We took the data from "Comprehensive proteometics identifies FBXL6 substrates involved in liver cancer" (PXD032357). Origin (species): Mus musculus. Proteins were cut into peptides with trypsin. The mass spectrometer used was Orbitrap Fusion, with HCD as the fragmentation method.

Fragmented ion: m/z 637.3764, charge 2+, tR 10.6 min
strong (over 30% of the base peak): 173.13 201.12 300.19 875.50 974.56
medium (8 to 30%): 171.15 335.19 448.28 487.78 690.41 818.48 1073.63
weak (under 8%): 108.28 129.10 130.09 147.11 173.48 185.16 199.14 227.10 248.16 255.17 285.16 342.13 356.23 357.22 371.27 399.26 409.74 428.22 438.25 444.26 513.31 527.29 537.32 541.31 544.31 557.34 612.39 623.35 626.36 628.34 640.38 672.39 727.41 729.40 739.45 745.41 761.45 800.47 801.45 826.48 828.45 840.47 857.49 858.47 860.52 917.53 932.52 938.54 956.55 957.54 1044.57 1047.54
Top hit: SLVVGQK[GG]ISTK
ID confidence: firm, 99%
Calculated monoisotopic mass: 1272.7401 Da; Precursor error: -1.5 ppm; Intensity explained: 89%; Bond coverage: 9 of 10; Taxon: Mus musculus; Precursor neutral mass: 1272.738 Da; Order not shown by the fragments: S1-L2
Fragment assignments: 875.50 (y7) | 974.56 (y8) | 201.12 (b2) | 300.19 (b3) | 173.13 (a2) | 1073.63 (y9) | 690.41 (y5) | 487.78 (y8^2) | 335.19 (y3) | 818.48 (y6) | 171.15 (internal VV-28) | 448.28 (y4) | 541.31 (internal GQK[GG]I) | 428.22 (internal GQK[GG]) | 199.14 (internal VV) | 858.47 (y7-17) | 537.32 (y9^2) | 438.25 (y7^2) | 147.11 (y1) | 527.29 (internal VGQK[GG]) | 248.16 (y2) | 801.45 (y6-17) | 957.54 (y8-17) | 857.49 (y7-18) | 399.26 (b4) | 956.55 (y8-18) | 129.10 (y1-18) | 800.47 (y6-18) | 356.23 (internal K[GG]I) | 826.48 (b7) | 371.27 (a4) | 130.09 (y1-17) | 409.74 (y6^2) | 285.16 (internal VGQ) | 544.31 (internal K[GG]IST)